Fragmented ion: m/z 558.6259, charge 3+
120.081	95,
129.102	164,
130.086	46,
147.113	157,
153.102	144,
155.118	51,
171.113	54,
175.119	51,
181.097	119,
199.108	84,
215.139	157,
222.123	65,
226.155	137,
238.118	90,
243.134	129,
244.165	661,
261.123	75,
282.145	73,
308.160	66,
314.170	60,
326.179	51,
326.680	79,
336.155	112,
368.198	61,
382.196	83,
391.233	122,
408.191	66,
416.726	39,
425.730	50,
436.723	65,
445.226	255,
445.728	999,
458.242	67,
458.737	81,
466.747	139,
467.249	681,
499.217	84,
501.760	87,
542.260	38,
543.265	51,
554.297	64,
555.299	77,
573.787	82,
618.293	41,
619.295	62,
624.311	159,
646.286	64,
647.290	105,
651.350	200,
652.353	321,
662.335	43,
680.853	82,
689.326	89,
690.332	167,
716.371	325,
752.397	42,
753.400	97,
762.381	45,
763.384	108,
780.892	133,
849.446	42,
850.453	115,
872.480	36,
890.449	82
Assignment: IEALTGQAAMDELRR - almost certain, 99%
Modified residues: none
Formula: C69H120N22O24S
Calculated monoisotopic mass: 1672.8567 Da
Error: -0.5 ppm
Intensity explained: 28%
Bonds covered: 7 of 14
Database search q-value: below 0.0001
Protein: Alanine--tRNA ligase (alaS, A1AZL6)
Position in protein: 706-720
Assigned peaks:
y1: 175.119
a2: 215.139
b2: 243.134
b3: 314.170
y7-H2O++: 436.723
y7++: 445.728
y10++: 573.787
y11++: 624.311
y12++: 680.853
y13++: 716.371
y14++: 780.892
y7: 890.449

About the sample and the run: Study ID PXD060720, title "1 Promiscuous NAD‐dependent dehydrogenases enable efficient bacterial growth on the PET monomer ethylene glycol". The sample material stems from Paracoccus denitrificans SD1. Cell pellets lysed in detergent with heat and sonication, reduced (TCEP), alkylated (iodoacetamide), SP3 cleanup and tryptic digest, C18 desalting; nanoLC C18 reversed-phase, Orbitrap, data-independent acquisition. The proteins were cleaved with trypsin. Fragmentation by HCD; spectra measured on Orbitrap Exploris 480.